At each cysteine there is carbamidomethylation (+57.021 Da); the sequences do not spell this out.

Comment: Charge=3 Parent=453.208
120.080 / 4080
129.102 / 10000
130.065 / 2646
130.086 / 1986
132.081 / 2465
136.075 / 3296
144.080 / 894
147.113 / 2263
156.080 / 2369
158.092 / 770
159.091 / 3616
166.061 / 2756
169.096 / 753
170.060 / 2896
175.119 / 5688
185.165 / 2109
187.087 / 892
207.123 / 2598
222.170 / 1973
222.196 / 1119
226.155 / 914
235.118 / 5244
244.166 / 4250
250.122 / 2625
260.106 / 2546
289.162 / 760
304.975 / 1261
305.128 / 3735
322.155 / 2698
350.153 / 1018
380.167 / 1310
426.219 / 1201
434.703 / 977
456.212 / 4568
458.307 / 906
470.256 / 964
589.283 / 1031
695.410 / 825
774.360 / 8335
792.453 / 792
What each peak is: 175.119 (y(1)), 289.162 (y(2)), 426.219 (y(3)), 589.283 (y(4)), 774.360 (y(6)), 456.212 (y(7)^2), 350.153 (b(2)), 158.092 (y(1)-NH3), 322.155 (a(2)), 136.075 (Imm-Y), 159.091 (Imm-W)
Peptide: WYPHGQYHNR, probability 99%
Modifications: none; Intensity explained: 33%; Cleavages seen: 7 of 9; Protein match: Large ribosomal subunit protein mL42 (Mrpl42, Q9CPV3); Neutral mass: 1356.602 Da; Order not shown by the fragments: W1-Y2, G5-Q6

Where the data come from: Sample origin: Mus musculus. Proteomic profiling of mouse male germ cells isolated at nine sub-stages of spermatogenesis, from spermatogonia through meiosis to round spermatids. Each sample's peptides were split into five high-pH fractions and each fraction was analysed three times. Lysis in urea/thiourea/SDS buffer, DTT reduction, IAM alkylation, trypsin digestion; high-pH reversed-phase fractionation into five fractions; Ultimate 3000 nanoLC with Q Exactive HF data-dependent MS/MS. Experimental condition: material: male germ cells; fraction: fraction 4. The enzyme used for digestion was trypsin. The mass spectrometer used was Q Exactive HF, with HCD as the fragmentation method.